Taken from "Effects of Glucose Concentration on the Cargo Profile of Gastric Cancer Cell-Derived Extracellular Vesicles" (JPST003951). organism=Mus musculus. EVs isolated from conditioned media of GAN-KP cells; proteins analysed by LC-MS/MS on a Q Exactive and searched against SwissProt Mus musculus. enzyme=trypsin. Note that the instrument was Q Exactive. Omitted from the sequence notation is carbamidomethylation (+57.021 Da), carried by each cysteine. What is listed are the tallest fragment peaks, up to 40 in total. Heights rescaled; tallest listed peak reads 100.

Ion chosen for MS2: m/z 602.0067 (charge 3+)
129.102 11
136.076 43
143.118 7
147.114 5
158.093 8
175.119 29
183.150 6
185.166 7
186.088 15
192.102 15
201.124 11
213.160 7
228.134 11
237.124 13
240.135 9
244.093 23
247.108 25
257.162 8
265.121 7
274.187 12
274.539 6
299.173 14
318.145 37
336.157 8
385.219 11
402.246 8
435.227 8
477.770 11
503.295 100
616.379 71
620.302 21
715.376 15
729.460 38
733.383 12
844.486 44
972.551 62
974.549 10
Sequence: YTAVGQLVQDLLTQVR
Estimated confidence: 0.99
Chemical formula: C80H134N22O25; Theoretical neutral mass: 1802.9890 Da; Matched intensity: 89%; Bonds covered: 13 of 15; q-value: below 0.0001; Source protein: Ras and Rab interactor 1 (Rin1, Q921Q7); Location: 365-380; Species: Mus musculus; Residues the ladder does not order: Y1-T2, G5-Q6
Peak identities:
* 175.119 = y1
* 274.187 = y2
* 402.246 = y3
* 503.295 = y4
* 616.379 = y5
* 729.460 = y6
* 844.486 = y7
* 972.551 = y8
* 265.121 = b2
* 336.157 = b3
* 435.227 = b4
* 620.302 = b6
* 733.383 = b7
* 158.093 = y1-NH3
* 257.162 = y2-NH3
* 385.219 = y3-NH3
* 477.770 = y8-H2O²⁺
* 247.108 = b2-H2O
* 318.145 = b3-H2O
* 715.376 = b7-H2O
* 237.124 = a2
* 185.166 = internal LV-CO
* 186.088 = internal GQ
* 213.160 = internal LV
* 228.134 = internal VQ
* 244.093 = internal QD
* 299.173 = internal GQL
* 136.076 = imm. Y